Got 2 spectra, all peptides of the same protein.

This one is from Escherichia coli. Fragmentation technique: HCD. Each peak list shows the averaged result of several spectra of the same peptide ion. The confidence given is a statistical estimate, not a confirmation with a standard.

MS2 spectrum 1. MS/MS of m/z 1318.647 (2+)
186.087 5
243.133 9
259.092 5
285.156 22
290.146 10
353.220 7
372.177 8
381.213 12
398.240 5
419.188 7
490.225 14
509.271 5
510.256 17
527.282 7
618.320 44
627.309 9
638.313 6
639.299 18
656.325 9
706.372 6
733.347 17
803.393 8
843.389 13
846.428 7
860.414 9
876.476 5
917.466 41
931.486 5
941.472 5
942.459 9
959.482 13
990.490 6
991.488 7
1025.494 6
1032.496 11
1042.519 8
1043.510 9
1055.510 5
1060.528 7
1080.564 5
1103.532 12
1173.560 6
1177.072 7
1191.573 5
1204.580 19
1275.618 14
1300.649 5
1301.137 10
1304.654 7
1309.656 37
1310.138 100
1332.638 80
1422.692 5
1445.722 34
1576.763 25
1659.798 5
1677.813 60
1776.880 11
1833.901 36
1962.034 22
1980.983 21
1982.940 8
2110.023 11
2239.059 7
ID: QGVLEEFGVTMIGATADAIDKAEDR
Match confidence: high, 99%
Labelled peaks:
ion	m/z
parent-NH3++	1310.14
y13	1332.64
y16	1677.81
y5	618.32
y8	917.47
y18	1833.90
y14	1445.72
y15	1576.76
b3	285.16
y19	1980.98
y11	1204.58
b6-NH3	639.30
y6	733.35
b5-NH3	510.26
y12	1275.62
y4	490.23
b8-NH3	843.39
b9	959.48
y10	1103.53
b4-NH3	381.21
y20	2110.02
y9	1032.50
y17	1776.88
y2	290.15
b6	656.33
int. LE	243.13
b10-NH3	1043.51
b9-NH3	942.46
b8	860.41
b7	803.39
int. LEE	372.18
b10-H2O	1042.52
b10	1060.53
y21	2239.06
y7	846.43
b5	527.28
y3	419.19
b12	1304.65
b11-H2O	1173.56
y12++	638.31
b9-H2O	941.47
b4	398.24
b11	1191.57
b5-H2O	509.27
b2	186.09
y20++	1055.51
y16-H2O	1659.80
int. EE	259.09
a9	931.49

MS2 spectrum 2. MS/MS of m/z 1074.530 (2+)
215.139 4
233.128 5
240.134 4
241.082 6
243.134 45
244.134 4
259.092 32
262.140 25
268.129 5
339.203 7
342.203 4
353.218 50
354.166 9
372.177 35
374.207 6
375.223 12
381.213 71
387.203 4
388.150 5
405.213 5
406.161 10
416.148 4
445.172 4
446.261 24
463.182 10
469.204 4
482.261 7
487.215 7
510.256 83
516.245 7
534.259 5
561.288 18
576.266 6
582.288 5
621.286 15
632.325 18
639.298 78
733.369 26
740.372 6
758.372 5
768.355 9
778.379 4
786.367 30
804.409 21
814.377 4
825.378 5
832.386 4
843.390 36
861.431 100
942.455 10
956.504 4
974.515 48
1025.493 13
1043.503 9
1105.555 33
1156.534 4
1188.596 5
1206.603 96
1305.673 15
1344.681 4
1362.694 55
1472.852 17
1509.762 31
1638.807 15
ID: Q[-17.0265]GVLEEFGVTMIGATADAIDK
Match confidence: high, 99%
Labelled peaks:
ion	m/z
y9	861.43
y12	1206.60
b5	510.26
b6	639.30
b4	381.21
y14	1362.69
a4	353.22
y10	974.52
int. LE	243.13
b8	843.39
int. LEE	372.18
y11	1105.56
int. EE	259.09
y15	1509.76
b7	786.37
y7	733.37
y2	262.14
y4	446.26
y8	804.41
y6	632.33
y5	561.29
y13	1305.67
b6-H2O	621.29
y16	1638.81
b10-H2O	1025.49
y3	375.22
b9	942.46
int. EEF	406.16
int. EEFG	463.18
int. LEE-H2O	354.17
b10	1043.50
b7-H2O	768.36
a5	482.26
int. EE-H2O	241.08
b8-H2O	825.38
int. FGVT	405.21
a7	758.37
y12-H2O	1188.60
b3	268.13
int. EEF-H2O	388.15
int. VLE	342.20
int. LE isotope	244.13
y10-H2O	956.50
a3	240.13
int. LE-CO	215.14
b11-H2O	1156.53

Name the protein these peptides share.
Carbamoyl phosphate synthase large chain (carB, P00968).

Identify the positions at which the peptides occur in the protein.
QGVLEEFGVTMIGATADAIDK (105-125), QGVLEEFGVTMIGATADAIDKAEDR (105-129).

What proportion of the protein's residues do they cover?
The covered part amounts to 25 of 1073 residues (2%).